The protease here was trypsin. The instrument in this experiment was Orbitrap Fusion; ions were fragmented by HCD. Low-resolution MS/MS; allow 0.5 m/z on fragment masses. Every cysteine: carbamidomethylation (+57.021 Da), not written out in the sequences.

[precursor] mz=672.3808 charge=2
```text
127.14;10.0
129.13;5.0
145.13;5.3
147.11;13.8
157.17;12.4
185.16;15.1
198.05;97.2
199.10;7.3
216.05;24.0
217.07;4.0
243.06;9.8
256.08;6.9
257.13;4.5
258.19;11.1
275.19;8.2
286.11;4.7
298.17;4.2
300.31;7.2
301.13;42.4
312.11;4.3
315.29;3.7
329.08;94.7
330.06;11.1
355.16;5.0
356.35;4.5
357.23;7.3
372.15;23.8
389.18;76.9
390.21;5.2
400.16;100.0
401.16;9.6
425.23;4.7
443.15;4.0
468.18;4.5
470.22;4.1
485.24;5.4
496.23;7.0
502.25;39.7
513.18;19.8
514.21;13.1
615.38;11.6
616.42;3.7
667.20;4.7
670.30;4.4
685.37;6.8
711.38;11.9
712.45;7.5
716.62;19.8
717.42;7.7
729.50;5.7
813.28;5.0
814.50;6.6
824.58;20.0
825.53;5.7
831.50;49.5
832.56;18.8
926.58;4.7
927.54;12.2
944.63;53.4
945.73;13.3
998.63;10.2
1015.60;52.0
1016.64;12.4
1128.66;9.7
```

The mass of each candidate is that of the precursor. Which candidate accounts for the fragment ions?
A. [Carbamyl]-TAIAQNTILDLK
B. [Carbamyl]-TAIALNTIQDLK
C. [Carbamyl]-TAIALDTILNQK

Answer: C
For the b and y ions, the match counts are 8 for A, 12 for B and 16 for C.

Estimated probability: 0.90
Identified fragments: 147.11 [y1] | 275.19 [y2] | 389.18 [y3] | 502.25 [y4] | 615.38 [y5] | 831.50 [y7] | 944.63 [y8] | 1015.60 [y9] | 1128.66 [y10] | 145.13 [b1] | 216.05 [b2] | 329.08 [b3] | 400.16 [b4] | 513.18 [b5] | 729.50 [b7] | 129.13 [y1-H2O] | 258.19 [y2-NH3] | 926.58 [y8-H2O] | 198.05 [b2-H2O] | 312.11 [b3-NH3] | 496.23 [b5-NH3] | 711.38 [b7-H2O] | 301.13 [a3] | 372.15 [y3-NH3 or a4] | 927.54 [y8-NH3 or a9] | 390.21 [y3 13C] | 401.16 [b4 13C] | 616.42 [y5 13C] | 832.56 [y7 13C] | 945.73 [y8 13C] | 1016.64 [y9 13C]